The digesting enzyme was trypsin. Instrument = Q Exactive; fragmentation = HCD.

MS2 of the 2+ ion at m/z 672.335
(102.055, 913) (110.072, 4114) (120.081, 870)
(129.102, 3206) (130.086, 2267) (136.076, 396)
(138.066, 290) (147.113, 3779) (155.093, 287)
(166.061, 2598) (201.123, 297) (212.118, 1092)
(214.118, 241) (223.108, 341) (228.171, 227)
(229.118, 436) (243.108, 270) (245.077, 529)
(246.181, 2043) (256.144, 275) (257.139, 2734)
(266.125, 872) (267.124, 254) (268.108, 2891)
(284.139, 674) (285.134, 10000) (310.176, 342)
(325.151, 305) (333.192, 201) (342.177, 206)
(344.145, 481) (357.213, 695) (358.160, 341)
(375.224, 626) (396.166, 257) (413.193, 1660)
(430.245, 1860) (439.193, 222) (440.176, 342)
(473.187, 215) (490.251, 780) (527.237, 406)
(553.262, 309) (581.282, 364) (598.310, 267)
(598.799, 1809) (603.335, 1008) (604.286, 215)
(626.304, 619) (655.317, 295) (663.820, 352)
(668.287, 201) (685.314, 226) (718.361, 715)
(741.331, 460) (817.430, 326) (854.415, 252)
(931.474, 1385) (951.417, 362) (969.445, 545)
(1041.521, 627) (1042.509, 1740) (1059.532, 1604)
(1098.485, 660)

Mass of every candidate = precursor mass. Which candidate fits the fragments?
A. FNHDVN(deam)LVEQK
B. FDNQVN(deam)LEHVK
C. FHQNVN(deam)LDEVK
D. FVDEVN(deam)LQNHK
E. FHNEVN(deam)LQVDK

Choose C, FHQNVN(deam)LDEVK.

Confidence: 0.99
What each peak is: 285.134 [b2]; 110.072 [imm. H]; 147.113 [y1]; 129.102 [y1-H2O]; 257.139 [a2]; 130.086 [y1-NH3]; 246.181 [y2]; 598.799 [y10++]; 1042.509 [y9-NH3]; 413.193 [b3]; 1059.532 [y9]; 931.474 [y8]; 603.335 [y5]; 102.055 [imm. E]; 266.125 [internal HQ]; 120.081 [imm. F]; 490.251 [y4]; 718.361 [y6]; 357.213 [y3-H2O]; 1098.485 [b9]; 1041.521 [y9-H2O]; 375.224 [y3]; 626.304 [b5]; 969.445 [b8]; 245.077 [internal DE]; 344.145 [internal N(deam)LD]; 741.331 [b6]; 229.118 [internal N(deam)L]; 527.237 [b4]; 663.820 [parent-NH3++]; 358.160 [internal LDE]; 817.430 [y7]; 201.123 [internal N(deam)L-CO]; 243.108 [internal QN]; 598.310 [a5]; 396.166 [b3-NH3]; 267.124 [b2-H2O]; 854.415 [b7]; 214.118 [internal NV]; 228.171 [y2-H2O]; 473.187 [internal N(deam)LDE]; 342.177 [internal QNV]